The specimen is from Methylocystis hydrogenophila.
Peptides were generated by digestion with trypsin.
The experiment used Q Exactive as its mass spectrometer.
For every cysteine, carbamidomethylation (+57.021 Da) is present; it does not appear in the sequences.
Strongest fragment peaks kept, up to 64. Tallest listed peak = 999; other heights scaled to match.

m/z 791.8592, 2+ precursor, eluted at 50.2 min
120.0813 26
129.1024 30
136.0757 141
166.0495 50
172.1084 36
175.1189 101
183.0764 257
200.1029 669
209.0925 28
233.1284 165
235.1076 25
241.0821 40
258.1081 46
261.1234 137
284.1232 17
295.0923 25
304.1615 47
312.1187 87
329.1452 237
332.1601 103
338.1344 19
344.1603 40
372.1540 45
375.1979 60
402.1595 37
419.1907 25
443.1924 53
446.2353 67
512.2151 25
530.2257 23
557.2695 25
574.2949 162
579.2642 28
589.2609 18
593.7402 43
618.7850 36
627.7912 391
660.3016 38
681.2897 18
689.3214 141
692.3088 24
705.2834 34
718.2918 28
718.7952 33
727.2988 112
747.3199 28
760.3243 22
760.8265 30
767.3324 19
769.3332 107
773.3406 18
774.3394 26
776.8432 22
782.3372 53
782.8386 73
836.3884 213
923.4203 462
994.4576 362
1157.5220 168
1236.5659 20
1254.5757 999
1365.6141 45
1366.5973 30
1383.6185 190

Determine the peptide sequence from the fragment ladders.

The precursor ion (m/z 791.8592, charge 2+) has a neutral mass of 1581.704 Da.

y ladder (C-terminus first), start = water + proton (19.018):
y1 175.1189: +156.1011 = R
y2 304.1615: +129.0426 = E
y3 375.1979: +71.0364 = A
y4 446.2353: +71.0374 = A
y5 574.2949: +128.0596 = Q
y6 689.3214: +115.0265 = D
y7 836.3884: +147.0670 = F
y8 923.4203: +87.0319 = S
y9 994.4576: +71.0373 = A
y10 1157.5220: +163.0644 = Y
y11 1254.5757: +97.0537 = P
y12 1383.6185: +129.0428 = E
The last y ion falls 199.09 short of MH+, which corresponds to a gap that fits A + Q (order open)

With a proton (1.007) as the starting point, the b ladder from the N-terminus reads:
b2 200.1029: +199.0956 = a gap that fits A + Q (order open)
b3 329.1452: +129.0423 = E
b5 589.2609: +260.1157 = a gap that fits L/I + M(+15.99), or P + Y (order open)
b6 660.3016: +71.0407 = A

That gives [gap 199.0956]EPYASFDQAAER; these steps do not settle the rest.

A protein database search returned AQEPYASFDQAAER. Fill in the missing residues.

The gap of 199.0956 is AQ, calculated 199.096.
Its calculated mass is 1581.706 Da, and the precursor gives 1581.704.

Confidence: confident, 99%
Fragment ions: 120.0813 -> Imm-F | 136.0757 -> Imm-Y | 172.1084 -> a2 | 175.1189 -> y1 | 183.0764 -> b2-NH3 | 200.1029 -> b2 | 233.1284 -> int PY-CO | 235.1076 -> int YA | 258.1081 -> int QE | 261.1234 -> int PY | 304.1615 -> y2 | 312.1187 -> b3-NH3 | 329.1452 -> b3 | 332.1601 -> int PYA | 375.1979 -> y3 | 419.1907 -> int PYAS | 446.2353 -> y4 | 557.2695 -> y5-NH3 | 574.2949 -> y5 | 579.2642 -> y10^2 | 589.2609 -> b5 | 618.7850 -> y11-H2O^2 | 627.7912 -> y11^2 | 660.3016 -> b6 | 681.2897 -> int PYASFD | 689.3214 -> y6 | 692.3088 -> y12^2 | 836.3884 -> y7 | 923.4203 -> y8 | 994.4576 -> y9 | 1157.5220 -> y10 | 1236.5659 -> y11-H2O | 1254.5757 -> y11 | 1365.6141 -> y12-H2O | 1366.5973 -> y12-NH3 | 1383.6185 -> y12